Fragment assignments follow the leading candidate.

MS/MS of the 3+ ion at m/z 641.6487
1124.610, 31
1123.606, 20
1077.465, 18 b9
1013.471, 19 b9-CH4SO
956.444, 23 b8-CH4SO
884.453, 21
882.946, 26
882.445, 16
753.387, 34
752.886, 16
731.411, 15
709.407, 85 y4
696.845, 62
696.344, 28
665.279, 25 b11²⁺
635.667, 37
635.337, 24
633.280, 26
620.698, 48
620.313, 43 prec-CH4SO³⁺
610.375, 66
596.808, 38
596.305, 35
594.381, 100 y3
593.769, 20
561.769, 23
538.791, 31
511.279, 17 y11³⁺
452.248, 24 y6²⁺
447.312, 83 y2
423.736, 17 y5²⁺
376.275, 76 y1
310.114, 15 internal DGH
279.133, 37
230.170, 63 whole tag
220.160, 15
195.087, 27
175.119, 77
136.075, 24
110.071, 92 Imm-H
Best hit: M(+15.99)EDLRPFDGHDFAK(+229.16)
Match probability: 0.90
PTMs: oxidation on M1 and a TMT 6/10/11-plex tag on K14; Elemental formula: C82[13C]4H128N21[15N]O26S; Calculated monoisotopic mass: 1921.9195 Da; Precursor error: +2.5 ppm; Bond coverage: 7 of 13; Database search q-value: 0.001; From protein: Signal recognition particle receptor FtsY (ftsY, A0ABX6NIW8); Taxon: Oceanidesulfovibrio marinus; Stretches of unproven order: M1-D3, L4-D8

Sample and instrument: Sample species: Oceanidesulfovibrio marinus. The sample: run type: fraction series; strain: CS1; material: cells. Peptides were produced with trypsin as the protease. Instrument: Q Exactive Plus; fragmentation: HCD.